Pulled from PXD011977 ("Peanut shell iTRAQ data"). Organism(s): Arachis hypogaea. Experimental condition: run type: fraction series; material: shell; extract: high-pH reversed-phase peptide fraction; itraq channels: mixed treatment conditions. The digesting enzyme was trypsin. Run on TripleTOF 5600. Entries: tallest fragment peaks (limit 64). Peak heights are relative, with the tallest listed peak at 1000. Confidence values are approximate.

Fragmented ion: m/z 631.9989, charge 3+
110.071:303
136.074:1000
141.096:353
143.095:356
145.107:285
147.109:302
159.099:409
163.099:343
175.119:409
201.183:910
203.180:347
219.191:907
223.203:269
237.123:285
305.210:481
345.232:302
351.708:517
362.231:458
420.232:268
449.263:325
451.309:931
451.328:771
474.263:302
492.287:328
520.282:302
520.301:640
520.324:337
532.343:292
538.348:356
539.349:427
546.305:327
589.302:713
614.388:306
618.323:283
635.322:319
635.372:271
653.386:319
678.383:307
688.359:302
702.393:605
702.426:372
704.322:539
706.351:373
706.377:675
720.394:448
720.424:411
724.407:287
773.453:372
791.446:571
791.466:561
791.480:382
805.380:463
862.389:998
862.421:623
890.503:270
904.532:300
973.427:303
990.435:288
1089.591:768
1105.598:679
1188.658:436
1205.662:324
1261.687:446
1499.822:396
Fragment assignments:
mz,ion
175.12,y1+ +R
474.26,y4+ +EIG
589.30,y5+ +D
704.32,y6+ +N(+0.98)
805.38,y7+ +T
862.39,y8+ +G
990.44,y9+ +Q
362.23,b1+ +(+304.21)-G
449.26,b2+ +S
520.30,b3+ +A
720.42,b5+ +LS
791.47,b6+ +A
904.53,b7+ +L
973.43,y9-NH3+
773.45,b6-H2O+
305.21,intact tag
Assignment: (+304.21)-GSALSALQGTN(+0.98)DEIGR
ID confidence: very strong, 98%
Modified residues: an iTRAQ 8-plex tag on the N-terminus and deamidation on N11
Molecular formula: C71[13C]7H132N23[15N]O30
Monoisotopic mass: 1892.9746 Da
Mass error: +0.1 ppm
Cleavages seen: 12 of 15
Order not fixed by the main ion series: L4-S5, E13-G15